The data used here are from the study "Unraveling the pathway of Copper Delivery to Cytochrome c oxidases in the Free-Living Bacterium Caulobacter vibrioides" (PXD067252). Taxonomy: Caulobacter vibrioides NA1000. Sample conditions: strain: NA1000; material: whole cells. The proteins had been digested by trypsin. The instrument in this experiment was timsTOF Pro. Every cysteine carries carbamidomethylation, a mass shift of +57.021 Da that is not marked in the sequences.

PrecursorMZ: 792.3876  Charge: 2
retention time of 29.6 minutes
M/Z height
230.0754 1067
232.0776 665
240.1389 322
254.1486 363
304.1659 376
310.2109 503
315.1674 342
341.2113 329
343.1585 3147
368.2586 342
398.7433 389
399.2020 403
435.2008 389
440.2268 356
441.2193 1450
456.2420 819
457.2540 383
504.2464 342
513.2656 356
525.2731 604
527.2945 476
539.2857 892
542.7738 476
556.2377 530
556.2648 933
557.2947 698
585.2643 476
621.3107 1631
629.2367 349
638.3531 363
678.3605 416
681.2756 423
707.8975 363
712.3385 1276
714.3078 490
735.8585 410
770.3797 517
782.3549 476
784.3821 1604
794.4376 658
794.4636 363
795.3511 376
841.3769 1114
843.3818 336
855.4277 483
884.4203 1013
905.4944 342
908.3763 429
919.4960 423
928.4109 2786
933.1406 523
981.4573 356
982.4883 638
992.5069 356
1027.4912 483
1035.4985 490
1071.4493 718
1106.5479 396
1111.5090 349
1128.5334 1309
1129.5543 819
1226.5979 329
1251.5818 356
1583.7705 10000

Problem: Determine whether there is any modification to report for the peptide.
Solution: Negative.

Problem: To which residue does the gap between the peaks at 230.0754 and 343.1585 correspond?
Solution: The step is 113.0831; leucine or isoleucine (L/I) has residue mass 113.0841 and matches it.

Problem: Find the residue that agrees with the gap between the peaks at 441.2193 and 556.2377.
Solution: They sit 115.0184 apart, and that matches aspartate (D) (residue mass 115.0269).

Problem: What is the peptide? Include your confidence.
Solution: {"DNLITVSEGVDHRE": "99%"}

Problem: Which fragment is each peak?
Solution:
- precursor, 1583.77
- b3, 343.16
- y8, 928.41
- y11(2+), 621.31
- y3, 441.22
- y10, 1128.53
- y6, 712.34
- y7, 841.38
- b2, 230.08
- y10-NH3(2+), 556.26
- b5-H2O, 539.29
- b4, 456.24
- b5, 557.29
- y4, 556.24
- y9, 1027.49
- y2, 304.17
- b6-H2O, 638.35
- y10-NH3, 1111.51
- a3, 315.17

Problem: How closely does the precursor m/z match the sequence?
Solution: The deviation from the calculated m/z of 792.3866 is +1.2 ppm.

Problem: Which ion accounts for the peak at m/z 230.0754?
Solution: m/z 230.0754 = b2; the first 2 residues (DN), charge 1+.

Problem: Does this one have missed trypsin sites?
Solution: The number of missed sites is 1: after R13.